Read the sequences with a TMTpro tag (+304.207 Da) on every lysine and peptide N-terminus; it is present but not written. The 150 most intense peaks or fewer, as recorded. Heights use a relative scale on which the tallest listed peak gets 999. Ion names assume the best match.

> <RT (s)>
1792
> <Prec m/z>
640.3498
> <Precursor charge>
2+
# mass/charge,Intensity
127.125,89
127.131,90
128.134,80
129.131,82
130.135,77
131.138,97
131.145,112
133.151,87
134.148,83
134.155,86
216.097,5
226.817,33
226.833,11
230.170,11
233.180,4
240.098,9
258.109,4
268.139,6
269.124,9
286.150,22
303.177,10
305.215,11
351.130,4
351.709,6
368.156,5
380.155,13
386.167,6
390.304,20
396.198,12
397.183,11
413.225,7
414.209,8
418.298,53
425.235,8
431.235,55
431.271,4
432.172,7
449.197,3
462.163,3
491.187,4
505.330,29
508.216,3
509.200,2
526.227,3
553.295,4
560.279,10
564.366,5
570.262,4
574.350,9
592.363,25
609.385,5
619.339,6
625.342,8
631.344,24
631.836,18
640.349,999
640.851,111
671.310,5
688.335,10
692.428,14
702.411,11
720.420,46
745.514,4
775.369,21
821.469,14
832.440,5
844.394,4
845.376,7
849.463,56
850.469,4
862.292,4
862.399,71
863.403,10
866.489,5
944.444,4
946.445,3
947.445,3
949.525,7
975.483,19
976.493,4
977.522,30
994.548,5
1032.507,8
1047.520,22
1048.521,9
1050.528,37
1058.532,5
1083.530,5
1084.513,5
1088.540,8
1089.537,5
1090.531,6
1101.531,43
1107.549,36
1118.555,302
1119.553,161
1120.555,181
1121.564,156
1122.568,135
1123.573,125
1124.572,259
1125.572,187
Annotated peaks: y2 (303.177) | y3 (431.235) | y4 (560.279) | y5 (688.335) | y6 (775.369) | y7 (862.399) | b1 (418.298) | b2 (505.330) | b3 (592.363) | b4 (720.420) | b5 (849.463) | b6 (977.522) | y2-NH3 (286.150) | y3-H2O (413.225) | y3-NH3 (414.209) | y5-NH3 (671.310) | y7-H2O (844.394) | y7-NH3 (845.376) | b3-H2O (574.350) | b4-H2O (702.411) | b5-NH3 (832.440) | a1 (390.304) | a3 (564.366) | a4 (692.428) | a5 (821.469) | a6 (949.525) | precursor-H2O++ (631.344) | precursor-NH3++ (631.836) | precursor++ (640.349) | int QEQ-H2O (368.156) | int QEQ (386.167) | int SSQE (432.172) | cleaved tag (305.215) | reporter ion (127.125) | reporter ion (127.131) | reporter ion (128.134) | reporter ion (129.131) | reporter ion (130.135) | reporter ion (131.138) | reporter ion (131.145) | reporter ion (133.151) | reporter ion (134.148) | reporter ion (134.155) | precursor++ isotope (640.851) | b5 isotope (850.469) | y7 isotope (863.403)
Assignment: LSSQEQQR
Est. probability: 99%
Elemental formula: C46[13C]7H91N15[15N]2O19
Calculated mass: 1278.6853 Da
Mass error: -0.2 ppm
Intensity explained: 58%
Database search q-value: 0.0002

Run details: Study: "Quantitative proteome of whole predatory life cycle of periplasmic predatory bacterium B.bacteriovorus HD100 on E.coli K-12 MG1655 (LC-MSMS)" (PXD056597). Species sampled: Bdellovibrio bacteriovorus HD100. Protein cleavage by trypsin. Instrument used: Orbitrap Fusion Lumos.